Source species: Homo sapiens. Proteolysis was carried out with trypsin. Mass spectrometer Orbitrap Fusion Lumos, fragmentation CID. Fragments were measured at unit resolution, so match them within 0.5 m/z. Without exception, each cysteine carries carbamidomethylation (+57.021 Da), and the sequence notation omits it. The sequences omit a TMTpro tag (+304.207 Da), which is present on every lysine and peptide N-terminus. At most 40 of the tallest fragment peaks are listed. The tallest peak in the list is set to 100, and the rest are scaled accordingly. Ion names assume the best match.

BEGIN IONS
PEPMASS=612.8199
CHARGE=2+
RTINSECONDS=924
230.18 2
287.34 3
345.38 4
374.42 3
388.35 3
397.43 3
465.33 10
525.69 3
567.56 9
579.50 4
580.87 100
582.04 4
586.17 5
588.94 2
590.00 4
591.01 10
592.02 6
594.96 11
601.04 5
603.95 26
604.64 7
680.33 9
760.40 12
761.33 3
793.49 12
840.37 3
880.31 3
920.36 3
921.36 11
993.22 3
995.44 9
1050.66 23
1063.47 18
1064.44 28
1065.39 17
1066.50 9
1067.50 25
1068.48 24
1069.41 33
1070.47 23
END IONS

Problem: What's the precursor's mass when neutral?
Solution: It is 1223.625 Da, since (m/z − 1.00728) × 2 gives that value.

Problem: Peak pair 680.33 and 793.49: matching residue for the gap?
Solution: Gap of 113.16 observed, consistent with residue mass 113.08 for leucine or isoleucine (L/I).

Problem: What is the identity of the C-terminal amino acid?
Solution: R, that is, arginine.

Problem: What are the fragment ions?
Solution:
760.40: y7
465.33: b1 +C
579.50: b3 +GG
680.33: b4 +T
793.49: b5 +L
1050.66: b7 +QE
603.95: precursor-H2O²⁺
761.33: y7 isotope

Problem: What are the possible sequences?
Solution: CGGTLQER
Conf.: 99%

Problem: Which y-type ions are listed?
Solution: y7.